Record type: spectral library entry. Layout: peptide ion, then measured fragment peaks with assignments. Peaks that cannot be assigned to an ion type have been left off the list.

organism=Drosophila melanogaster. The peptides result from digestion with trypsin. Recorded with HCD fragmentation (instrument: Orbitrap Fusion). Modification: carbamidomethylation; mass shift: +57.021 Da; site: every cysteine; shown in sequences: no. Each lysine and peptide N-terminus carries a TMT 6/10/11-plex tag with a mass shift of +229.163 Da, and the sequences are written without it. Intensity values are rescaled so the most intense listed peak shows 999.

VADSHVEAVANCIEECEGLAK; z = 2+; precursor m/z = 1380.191
110.071	200	H immonium
230.169	999	tag ion
329.238	182	b1
376.276	587	y1
447.312	409	y2
515.301	886	b3
602.334	344	b4
617.417	454	y4
711.398	401	a5
739.389	677	b5
838.463	293	b6
839.465	303	b6 iso1
906.494	207	y6
967.504	470	b7
968.509	546	b7 iso1
1038.540	375	b8
Confidence in the match: 0.99

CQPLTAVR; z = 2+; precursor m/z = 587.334
112.087	70	R-NH3 immonium
143.118	79	int(AV-CO)
145.097	18	int(TA-CO)
157.108	23	y1-H2O
158.092	173	y1-NH3
171.112	55	int(AV)
173.092	69	int(TA)
175.119	917	y1
183.149	81	int(PL-CO)
211.144	63	int(PL)
230.170	443	tag ion
257.160	161	y2-NH3
272.160	26	int(TAV)
274.187	62	y2
294.181	131	int(PLT-H2O)
312.191	98	int(PLT)
328.197	78	y3-NH3
339.202	55	int(QPL)
345.224	88	y3
362.205	279	a1
383.228	97	int(PLTA)
390.200	404	b1
429.245	47	y4-NH3
446.271	72	y4
482.297	57	int(PLTAV)
490.264	174	a2
518.259	999	b2
559.356	36	y5
578.328	58	precursor-H2O++
578.820	31	precursor-NH3++
615.312	68	b3
638.397	19	y6-H2O
639.381	113	y6-NH3
656.408	451	y6
700.400	118	a4
728.395	306	b4
766.456	46	y7-H2O
767.439	78	y7-NH3
784.467	193	y7
801.448	72	a5
811.432	191	b5-H2O
829.443	344	b5
872.484	73	a6
882.470	93	b6-H2O
900.479	275	b6
Confidence in the match: 0.99

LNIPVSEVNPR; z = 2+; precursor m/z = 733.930
112.087	64	R-NH3 immonium
158.092	75	y1-NH3
169.133	98	int(PV-CO)
175.119	185	y1
189.087	43	int(SE-CO)
197.128	88	int(PV)
199.071	27	int(SE-H2O)
200.139	28	int(NI-CO)
217.081	89	int(SE)
228.134	26	int(NI)
230.170	892	tag ion
255.145	441	y2-NH3
266.149	62	int(PVS-H2O)
272.171	319	y2
284.160	63	int(PVS)
315.259	233	a1
316.150	30	int(VSE)
343.254	338	b1
369.188	169	y3-NH3
386.214	49	y3
413.202	138	int(PVSE)
429.302	141	a2
457.297	984	b2
485.282	251	y4
512.271	103	int(PVSEV)
542.386	432	a3
570.381	598	b3
614.326	35	y5
626.314	107	int(PVSEVN)
667.434	25	b4
701.357	90	y6
724.924	27	precursor-H2O++
725.417	62	precursor-NH3++
738.506	34	a5
766.502	136	b5
800.425	58	y7
835.523	44	b6-H2O
853.534	93	b6
879.465	47	y8-H2O
880.450	69	y8-NH3
897.478	999	y8
954.582	61	a7
964.566	35	b7-H2O
982.576	271	b7
1010.561	163	y9
1081.644	76	b8
1107.578	64	y10-NH3
1124.604	397	y10
1195.688	80	b9
Confidence in the match: 0.99

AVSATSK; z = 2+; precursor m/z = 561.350
230.170	999	tag ion
273.212	91	a1
301.207	175	b1
372.280	35	a2
376.275	381	y1
400.275	89	b2
459.313	16	a3
463.307	78	y2
487.307	81	b3
530.351	28	a4
546.345	81	y3-H2O
552.345	85	precursor-H2O++
558.344	63	b4
564.355	70	y3
631.399	25	a5
635.393	48	y4
659.393	64	b5
704.415	15	y5-H2O
718.428	28	a6
722.424	140	y5
728.416	30	b6-H2O
746.424	122	b6
821.492	86	y6
Confidence in the match: 0.99

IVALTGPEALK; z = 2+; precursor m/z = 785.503
143.118	62	int(VA-CO)
155.081	23	int(GP)
171.113	20	int(VA)
227.103	32	int(PE)
230.170	999	tag ion
284.124	25	int(GPE)
284.196	17	int(VAL)
298.140	46	int(PEA)
315.259	416	a1
343.254	677	b1
355.161	36	int(GPEA)
376.275	438	y1
385.171	16	int(TGPE)
385.244	16	int(VALT)
414.327	80	a2
442.322	555	b2
485.364	57	a3
489.359	184	y2
513.360	645	b3
560.396	232	y3
598.448	79	a4
626.444	361	b4
689.440	27	y4
699.497	34	a5
709.482	21	b5-H2O
727.491	222	b5
766.501	55	b6-H2O
776.495	44	precursor-H2O++
843.513	481	y6
926.551	39	y7-H2O
944.561	394	y7
982.612	27	a8
1010.606	86	b8
1039.635	28	y8-H2O
1053.654	25	a9
1057.645	200	y8
1081.642	93	b9
1110.668	20	y9-H2O
1128.681	235	y9
1194.729	57	b10
1209.737	21	y10-H2O
1227.750	190	y10
Confidence in the match: 0.99

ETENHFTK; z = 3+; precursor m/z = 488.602
110.071	999	H immonium
120.081	190	F immonium
224.114	16	int(NH-CO)
230.170	183	tag ion
252.109	18	int(NH)
257.139	27	int(HF-CO)
285.134	22	int(HF)
331.217	21	a1
359.212	66	b1
376.275	166	y1
381.228	18	y4++
411.701	11	b5-H2O++
412.192	54	b5-NH3++
420.706	47	b5++
432.265	20	a2
442.249	13	b2-H2O
459.312	20	y2-H2O
460.260	66	b2
477.323	418	y2
482.925	12	precursor-NH3+++
561.308	64	a3
571.292	12	b3-H2O
589.302	243	b3
606.380	37	y3-H2O
624.391	241	y3
675.350	135	a4
685.335	19	b4-H2O
686.320	13	b4-NH3
703.345	490	b4
761.448	13	y4
812.409	24	a5
823.377	56	b5-NH3
840.404	27	b5
Confidence in the match: 0.99